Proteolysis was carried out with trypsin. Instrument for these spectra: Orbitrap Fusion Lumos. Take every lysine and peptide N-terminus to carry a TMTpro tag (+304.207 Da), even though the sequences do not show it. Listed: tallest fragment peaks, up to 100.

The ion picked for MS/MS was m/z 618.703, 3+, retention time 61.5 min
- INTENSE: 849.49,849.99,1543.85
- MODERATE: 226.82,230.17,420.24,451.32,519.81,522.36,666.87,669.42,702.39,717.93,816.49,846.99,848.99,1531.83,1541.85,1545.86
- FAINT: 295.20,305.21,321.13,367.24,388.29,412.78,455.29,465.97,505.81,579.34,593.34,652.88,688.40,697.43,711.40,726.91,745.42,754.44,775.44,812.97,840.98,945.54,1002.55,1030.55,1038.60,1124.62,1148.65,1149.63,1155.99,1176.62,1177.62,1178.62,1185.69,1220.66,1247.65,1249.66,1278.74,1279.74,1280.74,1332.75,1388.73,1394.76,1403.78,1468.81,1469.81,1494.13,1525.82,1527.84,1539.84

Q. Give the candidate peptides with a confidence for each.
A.
- DKGEFFAK	0.99

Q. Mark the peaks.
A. 451.32: y1+, 522.36: y2+, 669.42: y3+, 816.49: y4+, 945.54: y5+, 1002.55: y6+, 717.93: y7++, 420.24: b1+, 455.29: b3++, 1038.60: b4+, 519.81: b4++, 593.34: b5++, 1332.75: b6+, 666.87: b6++, 1403.78: b7+, 702.39: b7++, 305.21: whole tag